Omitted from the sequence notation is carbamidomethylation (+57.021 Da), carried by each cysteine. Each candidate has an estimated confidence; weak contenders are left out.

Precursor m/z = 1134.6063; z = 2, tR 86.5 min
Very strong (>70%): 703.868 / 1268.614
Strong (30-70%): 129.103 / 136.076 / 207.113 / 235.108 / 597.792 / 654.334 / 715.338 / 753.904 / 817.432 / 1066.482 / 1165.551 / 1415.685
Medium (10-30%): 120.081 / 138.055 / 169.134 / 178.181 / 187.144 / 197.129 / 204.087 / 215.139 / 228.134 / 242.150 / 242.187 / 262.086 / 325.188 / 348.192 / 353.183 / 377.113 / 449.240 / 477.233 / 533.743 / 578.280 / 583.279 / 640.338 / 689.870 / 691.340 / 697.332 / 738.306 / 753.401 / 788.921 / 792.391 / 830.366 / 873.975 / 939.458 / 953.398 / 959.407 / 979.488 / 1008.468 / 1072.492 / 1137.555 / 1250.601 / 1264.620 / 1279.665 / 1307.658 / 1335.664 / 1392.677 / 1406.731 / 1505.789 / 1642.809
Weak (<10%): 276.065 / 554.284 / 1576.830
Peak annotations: 703.868 -> b(14)^2 | 654.334 -> b(13)^2 | 817.432 -> b(17)^2 | 597.792 -> b(12)^2 | 753.904 -> b(15)^2 M+1 | 1406.731 -> b(14) | 753.401 -> b(15)^2 | 1307.658 -> b(13) | 1505.789 -> b(15) | 788.921 -> b(16)^2 | 873.975 -> b(18)^2 | 242.150 -> AGL internal | 1137.555 -> b(11) | 228.134 -> VAG internal | 1279.665 -> a(13) | 242.187 -> b(2) | 979.488 -> b(9) | 1576.830 -> b(16)
Sequence: KLPETGTHDSAGLVVAGLMSTLA
P(correct): 0.90
Formula: C98H166N26O33S | Share of listed intensity explained: 32% | Backbone bonds with an ion: 10 of 22 | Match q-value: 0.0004 | Neutral mass: 2267.198 Da

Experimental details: Protease used: trypsin. Fragmentation was carried out by HCD, with Orbitrap Fusion Lumos as the instrument.